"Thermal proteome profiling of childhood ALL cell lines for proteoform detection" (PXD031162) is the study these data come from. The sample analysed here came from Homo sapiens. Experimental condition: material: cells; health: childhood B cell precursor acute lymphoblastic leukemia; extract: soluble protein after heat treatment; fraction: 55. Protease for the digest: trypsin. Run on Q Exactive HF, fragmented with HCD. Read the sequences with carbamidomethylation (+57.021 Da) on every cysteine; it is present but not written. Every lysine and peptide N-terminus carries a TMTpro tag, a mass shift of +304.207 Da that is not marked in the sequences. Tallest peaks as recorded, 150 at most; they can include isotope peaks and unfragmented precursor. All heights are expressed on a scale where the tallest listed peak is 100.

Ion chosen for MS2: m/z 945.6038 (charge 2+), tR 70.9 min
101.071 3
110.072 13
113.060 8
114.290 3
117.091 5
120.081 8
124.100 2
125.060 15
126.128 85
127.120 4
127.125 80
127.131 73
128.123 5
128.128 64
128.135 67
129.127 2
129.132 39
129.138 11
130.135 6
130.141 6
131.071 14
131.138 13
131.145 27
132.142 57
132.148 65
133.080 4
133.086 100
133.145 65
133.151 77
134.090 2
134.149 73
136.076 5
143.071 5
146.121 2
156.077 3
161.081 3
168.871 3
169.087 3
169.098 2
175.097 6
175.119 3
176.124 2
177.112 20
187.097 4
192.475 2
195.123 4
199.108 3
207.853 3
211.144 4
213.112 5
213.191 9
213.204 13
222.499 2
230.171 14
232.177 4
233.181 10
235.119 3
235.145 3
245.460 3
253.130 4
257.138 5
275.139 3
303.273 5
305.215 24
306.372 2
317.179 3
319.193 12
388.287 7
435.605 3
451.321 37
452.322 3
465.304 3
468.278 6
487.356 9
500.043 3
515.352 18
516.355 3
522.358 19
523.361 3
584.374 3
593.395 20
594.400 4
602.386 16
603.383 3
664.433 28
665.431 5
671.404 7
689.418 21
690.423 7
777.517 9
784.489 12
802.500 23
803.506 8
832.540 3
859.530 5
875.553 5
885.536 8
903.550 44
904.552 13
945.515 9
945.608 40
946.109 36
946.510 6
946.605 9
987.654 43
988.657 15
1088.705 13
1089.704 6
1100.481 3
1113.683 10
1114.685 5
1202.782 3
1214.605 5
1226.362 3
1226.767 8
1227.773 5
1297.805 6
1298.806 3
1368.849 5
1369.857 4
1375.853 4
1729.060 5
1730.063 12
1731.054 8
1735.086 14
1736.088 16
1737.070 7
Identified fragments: 126.128 (reporter), 127.125 (reporter), 133.151 (reporter), 127.131 (reporter), 134.149 (reporter), 128.135 (reporter), 132.148 (reporter), 133.145 (reporter), 128.128 (reporter), 132.142 (reporter), 903.550 (b6), 987.654 (y7), 945.608 (prec++), 129.132 (reporter), 451.321 (y1), 946.109 (prec++ M+1), 664.433 (y4), 131.145 (reporter), 305.215 (tag ion), 802.500 (b5), 689.418 (b4), 593.395 (y3), 522.358 (y2), 515.352 (b2), 602.386 (b3), 988.657 (y7 M+1), 904.552 (b6 M+1), 1088.705 (y8), 131.138 (reporter), 784.489 (b5-H2O), 129.138 (reporter), 1113.683 (b8), 487.356 (a2), 777.517 (y5), 946.605 (prec++ M+2), 803.506 (b5 M+1), 1226.767 (b9), 885.536 (b6-H2O), 690.423 (b4 M+1), 671.404 (b4-H2O), 130.141 (reporter), 1297.805 (b10), 1089.704 (y8 M+1), 130.135 (reporter), 1368.849 (b11), 1114.685 (b8 M+1), 875.553 (a6), 665.431 (y4 M+1), 128.123 (reporter), 1227.773 (b9 M+1), 1375.853 (y11), 211.144 (PL internal), 594.400 (y3 M+1), 127.120 (reporter), 1369.857 (b11 M+1), 452.322 (y1 M+1), 516.355 (b2 M+1), 1298.806 (b10 M+1), 584.374 (b3-H2O), 523.361 (y2 M+1), 199.108 (TP internal), 603.383 (b3 M+1), 129.127 (reporter)
Proposed sequence: PLSSLTPLIAAAK
Estimated confidence: 0.99
PTMs: only the fixed ones
Formula: C75[13C]14H154N16[15N]4O23
Backbone bonds with an ion: 10 of 12
From protein: Serine/threonine-protein kinase PAK 1 (PAK1, Q13153)
Residues: 526-538
Protein's organism: Homo sapiens
Residues whose order the peaks leave open: P1-L2, P7-L8